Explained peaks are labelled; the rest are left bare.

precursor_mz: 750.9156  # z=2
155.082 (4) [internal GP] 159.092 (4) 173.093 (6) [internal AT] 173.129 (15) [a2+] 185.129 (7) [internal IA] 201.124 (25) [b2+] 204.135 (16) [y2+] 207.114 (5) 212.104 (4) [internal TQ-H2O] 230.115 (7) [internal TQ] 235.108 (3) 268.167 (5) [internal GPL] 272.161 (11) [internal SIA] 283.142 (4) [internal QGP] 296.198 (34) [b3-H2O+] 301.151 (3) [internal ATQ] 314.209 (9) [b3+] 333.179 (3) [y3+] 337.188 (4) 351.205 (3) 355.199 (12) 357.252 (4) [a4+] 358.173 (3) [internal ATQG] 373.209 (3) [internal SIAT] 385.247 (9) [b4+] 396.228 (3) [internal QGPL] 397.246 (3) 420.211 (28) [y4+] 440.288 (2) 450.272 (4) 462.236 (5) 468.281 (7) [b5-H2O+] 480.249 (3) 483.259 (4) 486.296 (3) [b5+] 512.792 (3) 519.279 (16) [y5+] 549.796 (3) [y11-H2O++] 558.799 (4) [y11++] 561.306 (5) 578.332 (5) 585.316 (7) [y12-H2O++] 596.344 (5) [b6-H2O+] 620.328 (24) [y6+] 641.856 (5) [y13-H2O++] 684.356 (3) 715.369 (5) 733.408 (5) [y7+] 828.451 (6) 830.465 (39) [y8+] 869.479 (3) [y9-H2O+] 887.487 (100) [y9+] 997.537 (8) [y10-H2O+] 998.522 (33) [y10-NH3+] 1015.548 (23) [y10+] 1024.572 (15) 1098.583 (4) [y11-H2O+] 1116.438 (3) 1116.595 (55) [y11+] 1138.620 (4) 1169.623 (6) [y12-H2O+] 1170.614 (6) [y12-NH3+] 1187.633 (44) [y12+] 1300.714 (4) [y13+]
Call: LSIATQGPLTVSEGK
Assignment confidence: 0.99
Alternative assignments: none in contention
Monoisotopic mass: 1499.8195 Da
Error: -1.9 ppm
Intensity explained: 86%
Bond coverage: 12 of 14
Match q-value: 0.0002
Neutral mass: 1499.817 Da

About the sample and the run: The digesting enzyme was trypsin. Spectra were recorded on Orbitrap Fusion using HCD fragmentation.